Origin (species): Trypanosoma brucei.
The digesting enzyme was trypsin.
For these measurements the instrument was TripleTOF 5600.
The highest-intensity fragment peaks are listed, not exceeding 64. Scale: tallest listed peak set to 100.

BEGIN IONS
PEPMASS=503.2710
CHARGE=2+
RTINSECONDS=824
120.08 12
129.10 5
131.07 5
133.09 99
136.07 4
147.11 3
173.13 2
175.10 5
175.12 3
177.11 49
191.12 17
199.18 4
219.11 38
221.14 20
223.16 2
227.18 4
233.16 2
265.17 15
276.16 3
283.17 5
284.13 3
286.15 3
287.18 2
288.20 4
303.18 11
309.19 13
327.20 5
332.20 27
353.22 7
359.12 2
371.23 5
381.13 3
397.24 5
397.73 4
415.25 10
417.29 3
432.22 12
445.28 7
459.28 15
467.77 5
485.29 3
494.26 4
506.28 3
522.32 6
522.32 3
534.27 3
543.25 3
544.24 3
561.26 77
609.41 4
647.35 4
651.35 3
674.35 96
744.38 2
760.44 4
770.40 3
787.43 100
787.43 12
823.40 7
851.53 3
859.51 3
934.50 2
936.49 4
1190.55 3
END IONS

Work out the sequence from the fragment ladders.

Precursor m/z 503.2710, charge 2+, neutral mass 1004.527 Da.

y-ion series, C-terminus onward, starting at 19.018 (water plus a proton):
y1 175.12: +156.10 = R
y2 303.18: +128.06 = Q
y3 432.22: +129.04 = E
y4 561.26: +129.04 = E
y5 674.35: +113.09 = L/I
y6 787.43: +113.08 = L/I
y7 934.50: +147.07 = F
Going from the last y ion to the whole peptide (MH+): 71.03 = A

Start at 1.007 (a proton) and follow the b series from the N-terminus:
b2 219.11: +218.10 = a gap that could be A + F
b3 332.20: +113.09 = L/I
b4 445.28: +113.08 = L/I

The matched peptide reads AFLIEEQR and has a calculated mass of 1004.529 Da. The masses do not tell L from I, so that choice is not read from the ladders.

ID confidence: 0.99
Annotated peaks: 674.35 y5 | 561.26 y4 | 219.11 b2 | 332.20 b3 | 191.12 a2 | 432.22 y3 | 120.08 F immonium | 787.43 y6 | 303.18 y2 | 445.28 b4 | 227.18 internal LI | 494.26 prec-H2O++ | 199.18 internal LI-CO | 417.29 a4 | 543.25 y4-H2O | 175.12 y1 | 286.15 y2-NH3 | 770.40 y6-NH3 | 544.24 y4-NH3 | 934.50 y7